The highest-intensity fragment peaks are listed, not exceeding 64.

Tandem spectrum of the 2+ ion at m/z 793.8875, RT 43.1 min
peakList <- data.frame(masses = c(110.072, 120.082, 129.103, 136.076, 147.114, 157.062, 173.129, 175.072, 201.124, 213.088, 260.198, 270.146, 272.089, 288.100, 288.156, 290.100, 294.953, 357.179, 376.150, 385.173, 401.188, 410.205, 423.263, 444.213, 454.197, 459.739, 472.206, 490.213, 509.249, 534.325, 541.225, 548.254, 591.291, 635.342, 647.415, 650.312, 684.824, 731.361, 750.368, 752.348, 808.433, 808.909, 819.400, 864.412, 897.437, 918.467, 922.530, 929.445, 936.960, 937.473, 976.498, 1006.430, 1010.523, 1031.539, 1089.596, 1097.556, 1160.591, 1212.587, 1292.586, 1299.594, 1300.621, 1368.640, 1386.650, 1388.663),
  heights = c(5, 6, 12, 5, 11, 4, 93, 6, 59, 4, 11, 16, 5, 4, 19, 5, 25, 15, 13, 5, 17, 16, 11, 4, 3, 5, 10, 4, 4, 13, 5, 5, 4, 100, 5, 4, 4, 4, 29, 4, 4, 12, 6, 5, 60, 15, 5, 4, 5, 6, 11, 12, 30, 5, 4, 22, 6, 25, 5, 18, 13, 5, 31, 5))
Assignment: SLSSN(deam)SIFDPDYIK
Conf.: high, 99%
Modifications: deamidation on N5
Molecular formula: C71H107N15O26
Precursor error: +5.8 ppm
Bond coverage: 11 of 13
Organism: Homo sapiens
Measured neutral mass: 1585.760 Da
Order not fixed by the main ion series: S1-L2, P10-D11
Peak assignments: 635.342 [y5] | 173.129 [a2] | 897.437 [y7] | 201.124 [b2] | 1386.650 [y12] | 1010.523 [y8] | 750.368 [y6] | 1212.587 [y10] | 1097.556 [y9] | 288.156 [b3] | 270.146 [b3-H2O] | 357.179 [b4-H2O] | 376.150 [int(PDY)] | 129.103 [y1-H2O] | 147.114 [y1] | 423.263 [y3] | 260.198 [y2] | 472.206 [b5-H2O] | 175.072 [int(SS)] | 120.082 [immonium F] | 819.400 [b8-H2O] | 272.089 [int(SSN(deam)-H2O)] | 290.100 [int(SSN(deam))] | 136.076 [immonium Y] | 1368.640 [y12-H2O] | 213.088 [int(DP)] | 157.062 [int(SS-H2O)] | 490.213 [b5] | 684.824 [y12-H2O²⁺] | 650.312 [y11²⁺]

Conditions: Biological source: Homo sapiens. Protein cleavage by trypsin. Tandem mass spectra were obtained by HCD.